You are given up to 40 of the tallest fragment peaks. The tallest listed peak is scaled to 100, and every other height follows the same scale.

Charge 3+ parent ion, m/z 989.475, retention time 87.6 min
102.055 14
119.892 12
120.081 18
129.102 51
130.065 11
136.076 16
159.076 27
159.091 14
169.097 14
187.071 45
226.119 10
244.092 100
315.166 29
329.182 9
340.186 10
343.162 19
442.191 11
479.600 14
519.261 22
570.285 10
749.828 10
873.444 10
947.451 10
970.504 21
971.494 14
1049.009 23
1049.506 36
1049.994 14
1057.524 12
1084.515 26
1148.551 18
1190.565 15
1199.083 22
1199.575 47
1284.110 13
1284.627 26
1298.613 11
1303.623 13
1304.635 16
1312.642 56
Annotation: imm(F) 120.08; y1-H2O+ 129.10; a2+ 159.08; b2+ 187.07; b3+ 244.09; a4+ 315.17; int. GGLT 329.18; b4+ 343.16; y5+ 519.26; b7+ 570.29; y9+ 873.44; y10+ 970.50; y21++ 1049.01; y21++ M+1 1049.51; y11+ 1057.52; y22++ 1084.52; y23++ 1148.55; y24-NH3++ 1190.57; y24++ 1199.08; y24++ M+1 1199.58; y26++ 1284.11; y27-H2O++ 1303.62; y27++ 1312.64
Leading candidate: DAGVGGLTQAGFLSGELALNSPGPLSPSGMK plus a calcium ion in place of two protons (+37.947 Da), site not determined (confidence 40%)
Neutral mass: 2965.403 Da

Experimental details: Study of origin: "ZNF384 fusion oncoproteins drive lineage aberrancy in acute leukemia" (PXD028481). Sample from Homo sapiens. enzyme=trypsin. The peptide ions were fragmented by HCD; the mass spectrometer was Q Exactive.